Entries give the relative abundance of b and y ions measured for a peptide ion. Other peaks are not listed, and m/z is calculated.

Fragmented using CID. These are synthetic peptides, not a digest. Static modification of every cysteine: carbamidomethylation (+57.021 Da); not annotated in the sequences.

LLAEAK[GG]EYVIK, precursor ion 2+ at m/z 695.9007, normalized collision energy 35
1244.6885 <27> "b10"
1164.6259 <30> "y9"
1131.6045 <19> "b9"
1093.5887 <26> "y8"
1032.5360 <11> "b8"
964.5462 <37> "y7"
893.5091 <30> "y6"
869.4727 <11> "b7"
740.4301 <10> "b6"
651.3712 <22> "y5"
639.3586 <32> "y10++"
582.8166 <100> "y9++"
566.3058 <3> "b9++"
547.2980 <5> "y8++"
522.3286 <19> "y4"
498.2922 <4> "b5"
482.7767 <14> "y7++"
447.2582 <2> "y6++"
427.2551 <6> "b4"
359.2653 <9> "y3"
298.2125 <6> "b3"
260.1969 <10> "y2"
227.1754 <9> "b2"

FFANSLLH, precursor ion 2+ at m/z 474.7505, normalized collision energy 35
801.4254 <5> "y7"
654.3569 <100> "y6"
583.3198 <14> "y5"
469.2769 <3> "y4"
401.2163 <3> "y7++"
382.2449 <3> "y3"
366.1812 <8> "b3"
295.1441 <35> "b2"
269.1608 <2> "y2"
156.0768 <3> "y1"

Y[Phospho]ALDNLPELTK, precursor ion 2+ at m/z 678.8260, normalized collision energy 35
1210.5392 <7> "b10"
1109.4915 <10> "b9"
1042.5779 <20> "y9"
996.4074 <5> "b8"
929.4938 <40> "y8"
867.3648 <2> "b7"
814.4669 <20> "y7"
770.3121 <55> "b6"
700.4240 <23> "y6"
657.2280 <14> "b5"
587.3399 <100> "y5"
557.3112 <1> "y10++"
543.1851 <9> "b4"
521.7926 <7> "y9++"
490.2871 <3> "y4"
428.1581 <11> "b3"
361.2445 <5> "y3"
315.0740 <11> "b2"
248.1605 <5> "y2"

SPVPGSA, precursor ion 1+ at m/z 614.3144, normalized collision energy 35
525.2667 <8> "b6"
438.2347 <3> "b5"
430.2296 <14> "y5"
331.1612 <100> "y4"
284.1605 <4> "b3"
234.1084 <1> "y3"

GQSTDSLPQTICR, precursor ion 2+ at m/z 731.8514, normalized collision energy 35
1288.5837 <2> "b12"
1277.6155 <5> "y11"
1190.5834 <4> "y10"
1128.5531 <7> "b11"
1089.5358 <6> "y9"
1015.4691 <2> "b10"
974.5088 <11> "y8"
914.4214 <2> "b9"
887.4767 <9> "y7"
774.3927 <100> "y6"
689.3101 <23> "b7"
677.3399 <3> "y5"
639.3113 <6> "y11++"
576.2260 <2> "b6"
549.2814 <7> "y4"
489.1940 <3> "b5"
448.2337 <4> "y3"
335.1496 <11> "y2"

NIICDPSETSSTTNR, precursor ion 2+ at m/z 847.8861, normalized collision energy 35
1520.6533 <3> "b14"
1467.6381 <24> "y13"
1406.6104 <2> "b13"
1354.5540 <71> "y12"
1305.5627 <6> "b12"
1204.5150 <5> "b11"
1194.5233 <58> "y11"
1117.4830 <8> "b10"
1079.4963 <100> "y10"
1030.4509 <9> "b9"
982.4436 <5> "y9"
929.4033 <13> "b8"
895.4116 <7> "y8"
800.3607 <4> "b7"
790.8647 <5> "y14++"
766.3690 <30> "y7"
734.3226 <95> "y13++"
677.7806 <10> "y12++"
665.3213 <16> "y6"
616.2759 <23> "b5"
597.7653 <2> "y11++"
578.2892 <13> "y5"
540.2518 <2> "y10++"
501.2490 <10> "b4"
491.7254 <2> "y9++"
491.2572 <8> "y4"
390.2096 <8> "y3"
341.2183 <25> "b3"
289.1619 <3> "y2"

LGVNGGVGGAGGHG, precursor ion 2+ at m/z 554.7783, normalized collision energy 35
995.4653 <4> "y13"
938.4438 <2> "y12"
839.4370 <59> "b11"
782.4155 <4> "b10"
725.3325 <47> "y10"
711.3784 <2> "b9"
668.3110 <30> "y9"
654.3569 <4> "b8"
611.2896 <19> "y8"
597.3355 <11> "b7"
517.2623 <27> "b13++"
512.2212 <100> "y7"
498.2671 <15> "b6"
469.7256 <19> "y12++"
455.1997 <21> "y6"
441.2456 <6> "b5"
398.1783 <7> "y5"
384.2242 <12> "b4"
327.1411 <10> "y4"
270.1812 <10> "b3"
213.0982 <3> "y2"
171.1128 <2> "b2"

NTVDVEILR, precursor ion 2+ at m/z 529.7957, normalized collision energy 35
884.4724 <5> "b8"
843.4935 <85> "y7"
771.3883 <4> "b7"
744.4250 <100> "y6"
658.3043 <4> "b6"
629.3981 <15> "y5"
472.7742 <6> "y8++"
430.1932 <10> "b4"
422.2504 <6> "y7++"
401.2871 <14> "y3"
315.1663 <20> "b3"
288.2030 <11> "y2"
216.0979 <36> "b2"
175.1190 <9> "y1"

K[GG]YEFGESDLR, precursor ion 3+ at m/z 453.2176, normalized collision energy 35
868.3835 <6> "b6"
739.3409 <13> "b5"
682.3195 <19> "b4"
676.3260 <7> "y6"
619.3046 <11> "y5"
592.2669 <4> "b9++"
558.2538 <6> "y9++"
535.2511 <21> "b3"
490.2620 <75> "y4"
478.2114 <20> "b7++"
476.7222 <4> "y8++"
434.6954 <100> "b6++"
412.2009 <11> "y7++"
406.2085 <11> "b2"
403.2299 <37> "y3"
370.1741 <21> "b5++"
341.6634 <9> "b4++"
338.6667 <14> "y6++"
310.1559 <7> "y5++"
288.2030 <10> "y2"
268.1292 <3> "b3++"
245.6346 <12> "y4++"
203.6079 <2> "b2++"
175.1190 <6> "y1"

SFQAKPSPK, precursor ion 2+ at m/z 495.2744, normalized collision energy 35
843.4359 <6> "b8"
755.4410 <71> "y7"
746.3832 <23> "b7"
659.3511 <4> "b6"
627.3824 <100> "y6"
562.2984 <5> "b5"
556.3453 <32> "y5"
451.7584 <27> "y8++"
434.2034 <32> "b4"
428.2504 <56> "y4"
378.2242 <44> "y7++"
373.6952 <1> "b7++"
363.1663 <23> "b3"
331.1976 <5> "y3"
314.1949 <2> "y6++"
244.1656 <17> "y2"
235.1077 <27> "b2"
147.1128 <1> "y1"